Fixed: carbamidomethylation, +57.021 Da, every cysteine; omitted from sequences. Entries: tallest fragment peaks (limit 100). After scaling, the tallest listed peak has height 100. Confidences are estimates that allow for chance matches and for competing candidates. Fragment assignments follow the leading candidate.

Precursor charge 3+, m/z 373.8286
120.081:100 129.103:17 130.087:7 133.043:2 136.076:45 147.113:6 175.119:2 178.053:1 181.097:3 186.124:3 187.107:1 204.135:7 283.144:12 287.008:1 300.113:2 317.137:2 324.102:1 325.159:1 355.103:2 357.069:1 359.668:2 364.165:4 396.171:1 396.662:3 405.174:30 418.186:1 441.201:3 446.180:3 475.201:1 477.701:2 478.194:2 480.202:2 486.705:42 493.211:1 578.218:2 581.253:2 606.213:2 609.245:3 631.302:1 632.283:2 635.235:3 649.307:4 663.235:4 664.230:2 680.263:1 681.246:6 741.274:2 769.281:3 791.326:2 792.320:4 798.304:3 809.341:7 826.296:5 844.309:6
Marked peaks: 147.113 [y1 +K]; 204.135 [y2 +G]; 364.165 [y3 +C]; 493.211 [y4 +E]; 649.307 [y5 +R]; 325.159 [y5++]; 809.341 [y6 +C]; 405.174 [y6++]; 486.705 [y7++ +Y]; 129.103 [y1-H2O]; 130.087 [y1-NH3]; 186.124 [y2-H2O]; 187.107 [y2-NH3]; 475.201 [y4-H2O]; 631.302 [y5-H2O]; 632.283 [y5-NH3]; 791.326 [y6-H2O]; 792.320 [y6-NH3]; 396.171 [y6-H2O++]; 396.662 [y6-NH3++]; 477.701 [y7-H2O++]; 478.194 [y7-NH3++]; 283.144 [a2]; 317.137 [internal CR]; 324.102 [internal YC]; 446.180 [internal CRE]; 480.202 [internal YCR]; 606.213 [internal CREC]; 609.245 [internal YCRE]; 120.081 [imm F]; 133.043 [imm C(cam)]; 136.076 [imm Y]
Best hit: FYCRECGK [0.99]
Modified residues: only the fixed ones | Calculated monoisotopic mass: 1118.4637 Da | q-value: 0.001 | Organism: Mus musculus | Measured neutral mass: 1118.464 Da | Order not shown by the fragments: none

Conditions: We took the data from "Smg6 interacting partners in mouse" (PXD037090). The sample material stems from Mus musculus. The proteins underwent trypsin digestion. Instrument: LTQ Orbitrap Elite, HCD.